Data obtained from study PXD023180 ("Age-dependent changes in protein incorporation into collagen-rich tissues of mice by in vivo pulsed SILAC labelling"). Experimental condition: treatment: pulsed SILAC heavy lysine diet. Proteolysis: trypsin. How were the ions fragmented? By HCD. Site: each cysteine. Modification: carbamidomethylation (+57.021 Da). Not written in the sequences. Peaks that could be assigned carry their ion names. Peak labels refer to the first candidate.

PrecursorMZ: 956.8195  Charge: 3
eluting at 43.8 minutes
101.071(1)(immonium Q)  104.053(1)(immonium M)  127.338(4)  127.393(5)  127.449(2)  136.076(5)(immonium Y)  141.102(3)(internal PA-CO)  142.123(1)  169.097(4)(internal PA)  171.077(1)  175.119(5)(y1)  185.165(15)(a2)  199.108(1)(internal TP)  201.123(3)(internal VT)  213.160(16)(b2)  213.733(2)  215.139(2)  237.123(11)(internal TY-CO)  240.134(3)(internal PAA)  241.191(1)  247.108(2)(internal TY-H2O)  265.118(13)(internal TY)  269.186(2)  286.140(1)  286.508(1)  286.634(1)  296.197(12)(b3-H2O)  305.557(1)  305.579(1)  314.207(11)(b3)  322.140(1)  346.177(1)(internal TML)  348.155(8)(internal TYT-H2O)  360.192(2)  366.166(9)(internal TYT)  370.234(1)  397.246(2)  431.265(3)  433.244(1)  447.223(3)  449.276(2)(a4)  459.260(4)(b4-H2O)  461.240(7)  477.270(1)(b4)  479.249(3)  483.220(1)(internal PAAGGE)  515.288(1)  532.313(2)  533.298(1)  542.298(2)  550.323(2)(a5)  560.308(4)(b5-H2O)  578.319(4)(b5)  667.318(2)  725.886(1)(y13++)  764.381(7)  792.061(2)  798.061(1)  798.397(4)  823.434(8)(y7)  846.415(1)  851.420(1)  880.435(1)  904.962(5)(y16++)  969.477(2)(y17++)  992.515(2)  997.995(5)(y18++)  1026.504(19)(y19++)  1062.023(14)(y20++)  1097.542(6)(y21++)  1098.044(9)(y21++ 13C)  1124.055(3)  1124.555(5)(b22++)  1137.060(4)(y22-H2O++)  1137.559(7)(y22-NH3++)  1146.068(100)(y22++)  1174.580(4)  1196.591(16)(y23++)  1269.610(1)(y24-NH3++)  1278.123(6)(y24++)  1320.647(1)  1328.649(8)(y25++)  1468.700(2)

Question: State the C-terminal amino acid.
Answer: R (arginine).

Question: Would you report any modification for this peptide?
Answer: Modifications to report: none.

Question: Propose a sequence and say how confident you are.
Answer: LVTYTPAAGGETQEVTVRGDTTTTMLR
Probability: 99%

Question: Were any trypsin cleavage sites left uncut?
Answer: Missed after R18; count 1.

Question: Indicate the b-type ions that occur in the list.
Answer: b2, b3, b4, b5 and b22.

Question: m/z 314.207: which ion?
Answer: The peak at m/z 314.207 comes from b3, that is, the first 3 residues (LVT), charge 1+.

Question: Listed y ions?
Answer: y1, y7, y13, y16, y17, y18, y19, y20, y21, y22, y23, y24 and y25.